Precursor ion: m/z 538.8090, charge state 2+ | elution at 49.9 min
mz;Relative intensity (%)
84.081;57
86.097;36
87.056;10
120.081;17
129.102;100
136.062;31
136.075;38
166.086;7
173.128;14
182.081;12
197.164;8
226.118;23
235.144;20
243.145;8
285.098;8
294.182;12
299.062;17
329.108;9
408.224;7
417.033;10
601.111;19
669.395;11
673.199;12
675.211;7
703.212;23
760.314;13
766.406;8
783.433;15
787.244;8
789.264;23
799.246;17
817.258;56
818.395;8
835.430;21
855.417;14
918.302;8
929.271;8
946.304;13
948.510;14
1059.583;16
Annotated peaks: 84.081 immonium K-NH3, 86.097 immonium L/I, 87.056 immonium N, 120.081 immonium F, 166.086 y(1)+, 294.182 y(2)+, 408.224 y(3)+, 669.395 b(6)+, 766.406 b(7)-NH3+, 783.433 b(7)+, 818.395 y(7)-NH3+, 835.430 y(7)+, 948.510 y(8)+
Putative peptide: KLAENINKF
How sure: 99%
Not ruled out: nothing close
Formula: C49H81N13O14
Calculated monoisotopic mass: 1075.6026 Da
Explained intensity: 29%
Source protein: Protein NPAT (NPAT, Q14207)
Position in protein: 262-270
Precursor neutral mass: 1075.603 Da

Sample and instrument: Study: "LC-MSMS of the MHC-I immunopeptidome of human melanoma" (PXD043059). Sampled organism(s): Homo sapiens. Recorded for this sample: extract: MHC class I immunoprecipitated peptides. No protease digestion was performed before the peptides were measured. The instrument in this experiment was orbitrap.